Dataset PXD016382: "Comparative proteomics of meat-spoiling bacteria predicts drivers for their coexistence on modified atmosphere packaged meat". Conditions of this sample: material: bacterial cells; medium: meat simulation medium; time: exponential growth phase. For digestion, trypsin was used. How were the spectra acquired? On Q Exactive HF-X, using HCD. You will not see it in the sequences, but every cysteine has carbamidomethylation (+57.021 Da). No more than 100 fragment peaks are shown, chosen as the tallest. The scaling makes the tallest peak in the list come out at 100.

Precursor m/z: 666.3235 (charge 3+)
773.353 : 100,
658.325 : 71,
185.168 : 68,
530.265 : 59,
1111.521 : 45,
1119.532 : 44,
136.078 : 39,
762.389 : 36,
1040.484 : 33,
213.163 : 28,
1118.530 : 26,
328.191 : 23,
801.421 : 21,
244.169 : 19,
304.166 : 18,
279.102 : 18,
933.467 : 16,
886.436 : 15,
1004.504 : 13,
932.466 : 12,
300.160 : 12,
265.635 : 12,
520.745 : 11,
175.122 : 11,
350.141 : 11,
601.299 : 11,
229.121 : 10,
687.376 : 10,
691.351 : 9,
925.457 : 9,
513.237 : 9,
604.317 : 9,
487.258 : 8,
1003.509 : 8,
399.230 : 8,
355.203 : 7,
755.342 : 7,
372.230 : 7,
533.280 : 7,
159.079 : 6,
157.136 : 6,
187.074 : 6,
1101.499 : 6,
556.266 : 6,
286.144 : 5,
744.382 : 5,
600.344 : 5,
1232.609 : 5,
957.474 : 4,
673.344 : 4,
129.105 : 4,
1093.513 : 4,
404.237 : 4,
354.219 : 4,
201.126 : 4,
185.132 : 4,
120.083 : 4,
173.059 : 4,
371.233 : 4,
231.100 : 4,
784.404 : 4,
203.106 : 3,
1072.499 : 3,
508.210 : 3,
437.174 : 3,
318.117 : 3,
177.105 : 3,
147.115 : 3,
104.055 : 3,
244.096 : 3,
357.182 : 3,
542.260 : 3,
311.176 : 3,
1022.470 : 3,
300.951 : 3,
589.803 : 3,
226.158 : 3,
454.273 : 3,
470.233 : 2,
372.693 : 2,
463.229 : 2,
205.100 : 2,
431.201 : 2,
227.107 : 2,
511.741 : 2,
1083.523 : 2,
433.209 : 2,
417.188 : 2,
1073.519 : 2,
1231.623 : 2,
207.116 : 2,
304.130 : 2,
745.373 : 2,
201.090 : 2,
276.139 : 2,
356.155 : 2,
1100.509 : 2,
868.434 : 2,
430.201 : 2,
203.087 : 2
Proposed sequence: KGFAEASAYDAIDGAPEER (0.99)
Mods: none
Chemical formula: C86H129N23O32
Calculated mass: 1995.9174 Da
Precursor mass error: +15.6 ppm
Share of listed intensity explained: 62%
Cleavages seen: 15 of 18
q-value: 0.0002
Source protein: Elongation factor Tu (tuf, A0A1D2KGU1)
Protein positions: 39-57
Taxon: Brochothrix thermosphacta
Observed mass: 1995.949 Da
Residues whose order the peaks leave open: K1-A4
Fragment assignments:
mz,ion
120.083,imm. F
136.078,imm. Y
157.136,int. AI-CO
159.079,int. AS
173.059,int. DG
175.122,y1
177.105,int. GF-CO
185.132,int. AI
187.074,int. DA
201.090,int. AE
201.126,int. ID-CO
205.100,int. GF
227.107,int. PE
229.121,int. ID
244.096,int. DGA
265.635,y4++
276.139,int. GFA
279.102,int. YD
286.144,int. IDG
300.160,int. DAI
304.166,y2
350.141,int. AYD
357.182,int. AIDG
372.693,b8-H2O++
404.237,b4
433.209,y3
437.174,int. SAYD
463.229,b9++
470.233,y9-H2O++
511.741,b10-H2O++
513.237,y4-NH3
520.745,b10++
530.265,y4
533.280,b5
556.266,b11++
601.299,y5
604.317,b6
658.325,y6
673.344,b7-H2O
691.351,b7
744.382,b8-H2O
755.342,y7-H2O
762.389,b8
773.353,y7
868.434,y8-H2O
886.436,y8
925.457,b9
957.474,y9
1022.470,b10-H2O
1040.484,b10
1072.499,y10
1083.523,a11
1093.513,b11-H2O
1111.521,b11
Apparently also in the isolation window: VLDAMNSLDQPK, charge 2, m/z 665.85; its peaks: y1 147.115, b2 213.163, y2 244.169, b3 328.191, y3 372.230, b4 399.230, y4 487.258, y5 600.344, y6 687.376, y7 801.421, y8 932.466, y9 1003.509, y10 1118.530, y11 1231.623